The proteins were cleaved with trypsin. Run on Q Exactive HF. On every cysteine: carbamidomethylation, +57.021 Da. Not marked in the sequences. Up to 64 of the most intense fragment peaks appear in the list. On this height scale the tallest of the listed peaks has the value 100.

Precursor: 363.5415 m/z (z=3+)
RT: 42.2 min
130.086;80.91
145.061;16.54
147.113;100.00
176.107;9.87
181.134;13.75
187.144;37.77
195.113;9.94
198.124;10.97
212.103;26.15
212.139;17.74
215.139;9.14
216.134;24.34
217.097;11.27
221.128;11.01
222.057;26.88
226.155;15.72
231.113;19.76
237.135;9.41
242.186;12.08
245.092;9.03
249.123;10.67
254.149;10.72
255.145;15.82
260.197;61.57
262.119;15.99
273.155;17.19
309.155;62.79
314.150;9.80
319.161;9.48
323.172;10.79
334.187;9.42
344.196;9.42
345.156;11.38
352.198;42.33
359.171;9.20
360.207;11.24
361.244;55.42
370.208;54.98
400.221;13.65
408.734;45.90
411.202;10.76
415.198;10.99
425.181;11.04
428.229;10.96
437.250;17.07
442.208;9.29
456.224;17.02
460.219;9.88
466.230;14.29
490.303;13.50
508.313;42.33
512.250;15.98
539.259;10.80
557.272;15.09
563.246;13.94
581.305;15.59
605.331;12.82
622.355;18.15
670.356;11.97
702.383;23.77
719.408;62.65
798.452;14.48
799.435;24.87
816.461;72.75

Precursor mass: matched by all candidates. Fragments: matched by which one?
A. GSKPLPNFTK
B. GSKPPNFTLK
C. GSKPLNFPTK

GSKPPNFTLK, labeled B. b and y ions matched in the spectrum: 8 for A, 13 for B and 8 for C.

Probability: 99%
Marked peaks: y1-NH3 at 130.086 | b2 at 145.061 | y1 at 147.113 | int TL-CO at 187.144 | int PP at 195.113 | int SK-H2O at 198.124 | int PN at 212.103 | int TL at 215.139 | int SK at 216.134 | int FT-CO at 221.128 | int KP at 226.155 | int FT-H2O at 231.113 | y2-H2O at 242.186 | int FT at 249.123 | b3-H2O at 255.145 | y2 at 260.197 | int NF at 262.119 | b3 at 273.155 | int PPN at 309.155 | b4-H2O at 352.198 | int PNF at 359.171 | y6++ at 360.207 | y3 at 361.244 | b4 at 370.208 | y7-NH3++ at 400.221 | y7++ at 408.734 | int KPPN at 437.250 | int PPNF at 456.224 | int PNFT at 460.219 | y4-H2O at 490.303 | y4 at 508.313 | int PPNFT at 557.272 | b6 at 581.305 | y5-NH3 at 605.331 | y5 at 622.355 | int PPNFTL at 670.356 | y6-NH3 at 702.383 | y6 at 719.408 | y7-H2O at 798.452 | y7-NH3 at 799.435 | y7 at 816.461